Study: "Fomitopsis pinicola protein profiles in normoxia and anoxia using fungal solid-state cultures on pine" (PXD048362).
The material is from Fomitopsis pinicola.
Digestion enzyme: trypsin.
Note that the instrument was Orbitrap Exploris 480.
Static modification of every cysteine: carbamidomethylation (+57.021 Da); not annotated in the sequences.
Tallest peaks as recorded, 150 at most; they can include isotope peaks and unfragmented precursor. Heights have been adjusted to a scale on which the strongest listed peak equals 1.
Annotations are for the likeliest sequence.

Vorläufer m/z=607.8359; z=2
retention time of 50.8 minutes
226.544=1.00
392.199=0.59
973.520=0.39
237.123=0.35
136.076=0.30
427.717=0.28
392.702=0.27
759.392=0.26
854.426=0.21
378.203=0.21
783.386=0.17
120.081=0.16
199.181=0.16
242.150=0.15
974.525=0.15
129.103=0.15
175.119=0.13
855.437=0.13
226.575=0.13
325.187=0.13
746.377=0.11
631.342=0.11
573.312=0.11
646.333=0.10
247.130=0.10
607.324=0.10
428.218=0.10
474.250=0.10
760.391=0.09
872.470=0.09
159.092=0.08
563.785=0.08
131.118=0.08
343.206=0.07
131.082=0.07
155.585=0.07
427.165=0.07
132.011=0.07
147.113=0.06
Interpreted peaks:
| m/z | ion |
|---|---|
| 159.092 | Imm-W |
| 175.119 | y_1 |
| 242.150 | b_2 |
| 325.187 | b_3-H2O |
| 474.250 | y_4 |
| 573.312 | y_5 |
| 759.392 | y_6 |
| 760.391 | y_6 13C |
| 872.470 | y_7 |
| 973.520 | y_8 |
| 974.525 | y_8 13C |
Possible identities:
1. IQTLWVANNR: 0.99
Chemical formula: C54H87N17O15; Monoisotopic mass: 1213.6568 Da; Explained intensity: 24%; Cleavages seen: 6 of 9; Observed mass: 1213.657 Da